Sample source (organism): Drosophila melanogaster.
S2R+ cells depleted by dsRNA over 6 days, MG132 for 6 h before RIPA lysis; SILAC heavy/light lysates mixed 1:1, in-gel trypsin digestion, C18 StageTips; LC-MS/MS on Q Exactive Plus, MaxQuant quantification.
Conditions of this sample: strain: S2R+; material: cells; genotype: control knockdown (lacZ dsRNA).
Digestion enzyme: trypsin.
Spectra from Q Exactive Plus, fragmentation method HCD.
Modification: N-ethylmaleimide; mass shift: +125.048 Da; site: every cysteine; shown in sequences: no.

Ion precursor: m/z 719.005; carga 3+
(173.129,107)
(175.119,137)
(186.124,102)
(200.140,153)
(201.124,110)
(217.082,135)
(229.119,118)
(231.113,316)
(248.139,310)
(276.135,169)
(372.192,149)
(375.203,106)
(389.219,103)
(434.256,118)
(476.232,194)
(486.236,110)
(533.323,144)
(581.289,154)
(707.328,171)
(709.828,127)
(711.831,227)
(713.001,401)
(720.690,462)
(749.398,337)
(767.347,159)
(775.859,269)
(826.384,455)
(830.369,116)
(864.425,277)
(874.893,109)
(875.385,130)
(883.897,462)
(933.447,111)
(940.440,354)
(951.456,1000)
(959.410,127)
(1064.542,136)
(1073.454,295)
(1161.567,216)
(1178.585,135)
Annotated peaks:
y3 +MRK	434.256
y4 +V	533.323
y6 +SE	749.398
y6^2	375.203
y7 +D	864.425
y8 +S	951.456
y8^2	476.232
y9 +I	1064.542
y10 +N	1178.585
y12^2 +DE	711.831
y13^2 +Q	775.859
y14^2 +T	826.384
y15^2 +D	883.897
y16^2 +L	940.440
b2 +QF	276.135
b3 +L	389.219
y8-H2O	933.447
y10-NH3	1161.567
y13-NH3^2	767.347
y15-H2O^2	874.893
y15-NH3^2	875.385
b3-NH3	372.192
b4-H2O	486.236
b7-H2O	830.369
b8-H2O	959.410
b9-H2O	1073.454
a2	248.139
prec-H2O^3	713.001
int. IS-CO	173.129
int. IS	201.124
int. DT	217.082
int. LD	229.119
Plausible peptides:
1. QFLDTQDENISDSEVMRK [firm, 99%]
Modified residues: none
Elemental formula: C89H143N25O35S
Monoisotopic mass: 2153.9899 Da
Intensity explained: 82%
Backbone bonds with an ion: 12 of 17
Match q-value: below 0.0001
Species: Drosophila melanogaster
Neutral mass: 2153.993 Da